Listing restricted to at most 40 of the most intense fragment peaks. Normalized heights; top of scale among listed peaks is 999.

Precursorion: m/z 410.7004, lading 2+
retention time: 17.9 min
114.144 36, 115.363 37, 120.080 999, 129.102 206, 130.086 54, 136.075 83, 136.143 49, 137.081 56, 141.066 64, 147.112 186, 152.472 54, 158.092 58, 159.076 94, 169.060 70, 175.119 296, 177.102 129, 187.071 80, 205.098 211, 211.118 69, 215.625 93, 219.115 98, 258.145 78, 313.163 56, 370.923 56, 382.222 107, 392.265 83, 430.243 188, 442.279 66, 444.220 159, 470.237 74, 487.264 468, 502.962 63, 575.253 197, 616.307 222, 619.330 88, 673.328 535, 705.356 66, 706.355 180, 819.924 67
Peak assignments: y1 +R = 175.119, y4 +PSA = 430.243, y4 2+ = 215.625, y5 +G = 487.264, y6 +E = 616.307, y7 +G = 673.328, b2 +FG = 205.098, b6 = 575.253, y1-NH3 = 158.092, y5-NH3 = 470.237, a2 = 177.102, internal SA-H2O = 141.066, internal SA = 159.076, internal GE-H2O = 169.060, internal GE = 187.071, immonium F = 120.080
Rank 1: FGEGPSAR (confident, 99%)
Modifications: none
Calculated mass: 819.3875 Da
Error: -1.5 ppm
Bond coverage: 6 of 7
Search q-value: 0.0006
Order not shown by the fragments: P5-S6

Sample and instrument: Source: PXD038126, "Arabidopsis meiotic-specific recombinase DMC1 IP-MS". Sample organism: Arabidopsis thaliana. The sample: treatment: anti-FLAG immunoprecipitation. enzyme=trypsin. Precursors were fragmented using HCD; instrument: Orbitrap Fusion Lumos.